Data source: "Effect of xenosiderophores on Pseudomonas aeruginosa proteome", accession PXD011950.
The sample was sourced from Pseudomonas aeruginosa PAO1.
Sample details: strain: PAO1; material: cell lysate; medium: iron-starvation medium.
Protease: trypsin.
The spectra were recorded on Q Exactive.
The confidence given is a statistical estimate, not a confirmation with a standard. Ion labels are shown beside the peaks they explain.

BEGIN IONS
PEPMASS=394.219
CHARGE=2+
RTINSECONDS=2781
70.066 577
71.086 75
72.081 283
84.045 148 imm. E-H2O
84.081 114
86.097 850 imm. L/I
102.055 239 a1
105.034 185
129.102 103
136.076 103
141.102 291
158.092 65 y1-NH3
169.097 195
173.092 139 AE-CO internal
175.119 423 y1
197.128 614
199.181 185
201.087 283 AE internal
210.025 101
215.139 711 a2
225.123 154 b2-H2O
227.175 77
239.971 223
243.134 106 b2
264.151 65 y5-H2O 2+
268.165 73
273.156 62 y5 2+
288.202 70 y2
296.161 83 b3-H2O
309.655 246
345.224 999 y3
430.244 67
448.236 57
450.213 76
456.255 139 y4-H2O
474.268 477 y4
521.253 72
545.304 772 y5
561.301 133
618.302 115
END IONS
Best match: ELAEGIR [99%]
Elemental formula: C33H58N10O12
Bond coverage: 5 of 6
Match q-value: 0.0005
Measured neutral mass: 786.423 Da